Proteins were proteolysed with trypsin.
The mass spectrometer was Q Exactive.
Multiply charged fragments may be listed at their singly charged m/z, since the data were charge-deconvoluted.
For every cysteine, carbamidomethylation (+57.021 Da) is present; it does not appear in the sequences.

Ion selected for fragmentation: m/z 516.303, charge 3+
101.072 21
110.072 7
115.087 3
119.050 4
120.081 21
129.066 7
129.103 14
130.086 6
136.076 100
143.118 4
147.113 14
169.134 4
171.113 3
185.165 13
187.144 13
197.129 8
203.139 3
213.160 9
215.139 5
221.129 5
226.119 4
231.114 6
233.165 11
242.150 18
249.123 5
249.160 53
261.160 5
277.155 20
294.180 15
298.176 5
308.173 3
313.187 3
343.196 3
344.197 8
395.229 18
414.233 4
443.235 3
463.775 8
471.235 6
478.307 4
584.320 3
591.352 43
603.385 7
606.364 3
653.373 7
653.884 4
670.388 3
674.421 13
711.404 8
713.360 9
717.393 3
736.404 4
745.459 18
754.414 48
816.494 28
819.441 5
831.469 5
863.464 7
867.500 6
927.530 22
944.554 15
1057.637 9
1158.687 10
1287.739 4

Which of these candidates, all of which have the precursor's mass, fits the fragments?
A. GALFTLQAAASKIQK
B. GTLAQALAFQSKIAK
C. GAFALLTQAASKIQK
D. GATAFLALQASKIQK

The answer is A. In terms of matched b and y ions, the counts are 10 for A, 3 for B, 5 for C and 4 for D.

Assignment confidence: secure
Fragment ions: 816.49 y8, 927.53 y9-17, 101.07 a2, 120.08 immonium F, 745.46 y7, 242.15 b3, 944.55 y9, 129.10 y1-18, 147.11 y1, 674.42 y6, 1158.69 y11, 1057.64 y10, 463.78 y9-18^2, 129.07 b2, 603.39 y5, 130.09 y1-17, 1287.74 y12-18, 414.23 internal TLQA, 343.20 internal TLQ, 313.19 internal LQA